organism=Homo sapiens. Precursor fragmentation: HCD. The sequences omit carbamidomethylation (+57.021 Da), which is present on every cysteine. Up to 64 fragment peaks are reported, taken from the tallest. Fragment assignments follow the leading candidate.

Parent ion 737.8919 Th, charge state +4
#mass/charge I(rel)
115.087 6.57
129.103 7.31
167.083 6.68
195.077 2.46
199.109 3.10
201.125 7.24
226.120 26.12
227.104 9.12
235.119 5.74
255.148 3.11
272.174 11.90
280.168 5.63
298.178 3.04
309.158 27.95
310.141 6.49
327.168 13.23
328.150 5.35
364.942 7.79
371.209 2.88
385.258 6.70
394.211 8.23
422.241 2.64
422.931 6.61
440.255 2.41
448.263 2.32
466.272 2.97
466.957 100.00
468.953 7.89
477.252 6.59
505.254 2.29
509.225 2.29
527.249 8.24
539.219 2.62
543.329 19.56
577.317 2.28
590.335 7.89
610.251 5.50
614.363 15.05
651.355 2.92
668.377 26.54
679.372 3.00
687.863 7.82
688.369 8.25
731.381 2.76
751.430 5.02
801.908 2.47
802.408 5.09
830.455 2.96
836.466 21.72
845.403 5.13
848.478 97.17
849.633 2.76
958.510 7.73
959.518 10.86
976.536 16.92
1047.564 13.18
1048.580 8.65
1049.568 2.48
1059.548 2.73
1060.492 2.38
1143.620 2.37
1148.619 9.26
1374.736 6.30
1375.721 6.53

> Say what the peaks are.
272.174 y2; 385.258 y3; 543.329 y5; 614.363 y6; 751.430 y7; 848.478 y8; 976.536 y9; 1148.619 y11; 687.863 y13++; 801.908 y16++; 371.209 b3; 668.377 b6; 836.466 b8; 255.148 y2-NH3; 959.518 y9-NH3; 226.120 b4-NH3++; 651.355 b6-NH3; 199.109 int(PE-CO); 201.125 int(SL); 227.104 int(PE); 235.119 int(PH); 280.168 int(PSL-H2O); 298.178 int(PSL); 309.158 int(PQT-H2O); 310.141 int(PET-H2O); 327.168 int(PQT); 328.150 int(PET); 394.211 int(PAPQ); 440.255 int(PQTL); 466.272 int(PSLPA); 527.249 int(PETAQ); 577.317 int(PHAGTL); 688.369 y13++ 13C

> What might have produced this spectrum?
KQNPSLPAPQTLAGGNPETAQPHAGTLPR
ID confidence: very high

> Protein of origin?
Rho GTPase-activating protein 17 (ARHGAP17, Q68EM7), residues 768 to 796.

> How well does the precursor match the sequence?
The theoretical value, m/z 737.8889, yields a relative error of +4.1 ppm.